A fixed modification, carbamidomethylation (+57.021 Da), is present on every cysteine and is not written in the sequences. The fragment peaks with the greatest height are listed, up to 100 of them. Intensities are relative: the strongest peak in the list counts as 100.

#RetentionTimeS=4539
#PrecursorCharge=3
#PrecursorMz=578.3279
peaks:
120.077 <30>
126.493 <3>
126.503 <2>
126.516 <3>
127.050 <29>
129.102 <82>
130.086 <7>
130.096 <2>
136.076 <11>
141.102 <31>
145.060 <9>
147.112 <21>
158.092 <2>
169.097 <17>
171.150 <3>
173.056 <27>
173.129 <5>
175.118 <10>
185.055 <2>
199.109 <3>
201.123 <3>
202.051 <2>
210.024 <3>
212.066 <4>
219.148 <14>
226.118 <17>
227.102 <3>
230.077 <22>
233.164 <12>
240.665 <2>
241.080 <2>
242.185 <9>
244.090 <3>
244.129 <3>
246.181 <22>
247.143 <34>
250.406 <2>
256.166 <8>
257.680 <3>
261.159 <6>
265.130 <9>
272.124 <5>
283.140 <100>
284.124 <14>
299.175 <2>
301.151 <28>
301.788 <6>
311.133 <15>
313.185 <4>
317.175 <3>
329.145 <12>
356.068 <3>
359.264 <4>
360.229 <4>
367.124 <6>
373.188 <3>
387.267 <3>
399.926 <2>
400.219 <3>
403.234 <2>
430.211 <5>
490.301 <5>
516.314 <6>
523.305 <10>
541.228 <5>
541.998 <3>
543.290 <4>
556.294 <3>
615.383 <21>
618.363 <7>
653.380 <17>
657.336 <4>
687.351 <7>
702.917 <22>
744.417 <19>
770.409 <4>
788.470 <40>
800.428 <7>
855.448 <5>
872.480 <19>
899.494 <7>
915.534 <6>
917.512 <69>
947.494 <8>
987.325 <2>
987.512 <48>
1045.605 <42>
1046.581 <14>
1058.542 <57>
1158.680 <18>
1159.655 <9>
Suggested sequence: GDGVVFLKEGIQMIVK
Estimated probability: 0.99
Other possibilities: n/a
Modifications: none; Calculated mass: 1731.9593 Da; Precursor error: +1.5 ppm; Share of listed intensity explained: 43%; From protein: Uncharacterized protein (SMACR_05066, A0A8S8ZZA4); Precursor neutral mass: 1731.962 Da
Identified fragments:
y1-H2O: 129.102
y1-NH3: 130.086
a2: 145.060
y1: 147.112
b2: 173.056
b3-H2O: 212.066
b3: 230.077
y2: 246.181
int GVV: 256.166
int DGV: 272.124
a4: 301.151
b4-H2O: 311.133
b4: 329.145
y3: 359.264
int VFL: 360.229
int IQM: 373.188
b8-NH3^2: 400.219
int GVVF: 403.234
int GIQM: 430.211
y4: 490.301
y9^2: 523.305
y5: 618.363
y11^2: 653.380
y12^2: 702.917
y7: 788.470
y8-H2O: 899.494
y8: 917.512
y9: 1045.605
y10: 1158.680

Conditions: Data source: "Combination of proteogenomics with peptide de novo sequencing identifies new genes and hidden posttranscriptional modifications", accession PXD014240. Sample source (organism): Sordaria macrospora. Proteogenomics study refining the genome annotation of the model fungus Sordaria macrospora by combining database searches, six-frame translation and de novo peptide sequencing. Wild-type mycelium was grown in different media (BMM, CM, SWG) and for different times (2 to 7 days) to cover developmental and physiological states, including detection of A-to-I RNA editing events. Sample conditions: strain: R19027 (wild type); genotype: wild type; genome: PRJNA391581; material: mycelium; time: 7 days; medium: BMM liquid medium; method: trypsin digestion, pH 8. Digestion of the proteins employed trypsin.